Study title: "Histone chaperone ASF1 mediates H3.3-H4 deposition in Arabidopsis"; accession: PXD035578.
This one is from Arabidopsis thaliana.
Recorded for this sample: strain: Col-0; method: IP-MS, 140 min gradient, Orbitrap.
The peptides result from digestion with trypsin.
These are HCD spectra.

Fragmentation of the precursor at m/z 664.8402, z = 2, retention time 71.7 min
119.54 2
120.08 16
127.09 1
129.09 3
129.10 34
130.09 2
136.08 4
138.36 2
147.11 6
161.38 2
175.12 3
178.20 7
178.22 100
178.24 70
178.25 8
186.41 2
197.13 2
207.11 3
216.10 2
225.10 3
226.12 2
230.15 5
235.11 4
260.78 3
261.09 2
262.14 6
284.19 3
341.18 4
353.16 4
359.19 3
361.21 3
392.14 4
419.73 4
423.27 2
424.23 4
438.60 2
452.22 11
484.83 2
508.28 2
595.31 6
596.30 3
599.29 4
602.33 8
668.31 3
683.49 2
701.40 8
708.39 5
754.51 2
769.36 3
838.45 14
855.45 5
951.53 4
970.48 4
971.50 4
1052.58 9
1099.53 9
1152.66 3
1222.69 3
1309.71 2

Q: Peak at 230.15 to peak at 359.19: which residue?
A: Observed difference: 129.04. Matching residue: glutamate (E). Residue mass: 129.04.

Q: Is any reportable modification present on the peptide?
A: No, nothing to report.

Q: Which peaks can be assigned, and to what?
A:
ion	m/z
y1-18	129.10
imm F	120.08
y9	1099.53
y2	262.14
y1	147.11
y5	595.31
b2	230.15
y6	708.39
y7	855.45
b3-18	341.18
y7-17^2+	419.73
y8	970.48
y3	361.21
b3	359.19
y4	508.28
y1-17	130.09

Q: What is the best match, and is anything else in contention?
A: TKEDFISFVDK - confident

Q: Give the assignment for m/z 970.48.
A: Peak at m/z 970.48, assigned y8: the last 8 residues (DFISFVDK), charge 1+.

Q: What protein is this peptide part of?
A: Protein disulfide isomerase-like 1-1 (PDIL1-1, Q9XI01), residues 469 to 479 (shared; other genes: 3).

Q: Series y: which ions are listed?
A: y1, y2, y3, y4, y5, y6, y7, y8 and y9.